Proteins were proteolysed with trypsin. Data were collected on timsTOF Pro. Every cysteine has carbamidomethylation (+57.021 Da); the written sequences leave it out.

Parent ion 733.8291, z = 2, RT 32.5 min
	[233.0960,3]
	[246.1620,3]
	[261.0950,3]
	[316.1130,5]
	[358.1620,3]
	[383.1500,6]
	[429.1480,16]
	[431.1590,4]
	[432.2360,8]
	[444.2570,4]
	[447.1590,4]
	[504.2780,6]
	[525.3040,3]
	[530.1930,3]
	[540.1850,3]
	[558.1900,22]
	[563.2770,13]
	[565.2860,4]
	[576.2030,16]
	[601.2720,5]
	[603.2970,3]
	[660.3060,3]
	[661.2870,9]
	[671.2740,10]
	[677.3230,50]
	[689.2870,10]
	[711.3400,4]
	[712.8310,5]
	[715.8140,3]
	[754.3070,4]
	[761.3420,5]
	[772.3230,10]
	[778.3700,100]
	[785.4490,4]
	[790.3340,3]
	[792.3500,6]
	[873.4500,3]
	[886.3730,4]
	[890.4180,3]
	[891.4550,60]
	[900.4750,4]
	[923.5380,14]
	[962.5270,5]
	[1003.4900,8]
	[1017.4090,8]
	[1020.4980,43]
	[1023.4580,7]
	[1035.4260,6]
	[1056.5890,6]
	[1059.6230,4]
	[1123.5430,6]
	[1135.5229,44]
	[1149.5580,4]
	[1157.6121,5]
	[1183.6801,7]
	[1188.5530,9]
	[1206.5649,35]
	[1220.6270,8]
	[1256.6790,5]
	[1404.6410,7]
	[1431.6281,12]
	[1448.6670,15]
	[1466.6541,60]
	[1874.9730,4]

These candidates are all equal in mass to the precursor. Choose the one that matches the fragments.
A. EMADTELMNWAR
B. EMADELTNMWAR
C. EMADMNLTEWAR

Answer: B
How many b and y ions match? 9 for A, 14 for B and 7 for C.

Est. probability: 0.99
Fragment matches: {"y2": 246.1620, "y3": 432.2360, "y4": 563.2770, "y5": 677.3230, "y6": 778.3700, "y7": 891.4550, "y8": 1020.4980, "y9": 1135.5229, "y10": 1206.5649, "b2": 261.0950, "b4": 447.1590, "b5": 576.2030, "b6": 689.2870, "b7": 790.3340, "b9": 1035.4260, "y6-NH3": 761.3420, "y7-H2O": 873.4500, "y8-NH3": 1003.4900, "y10-H2O": 1188.5530, "y11-H2O 2+": 660.3060, "b4-H2O": 429.1480, "b5-H2O": 558.1900, "b6-H2O": 671.2740, "b7-H2O": 772.3230, "b8-H2O": 886.3730, "b9-H2O": 1017.4090, "a2": 233.0960, "a6": 661.2870, "prec": 1466.6541, "int(DEL)": 358.1620}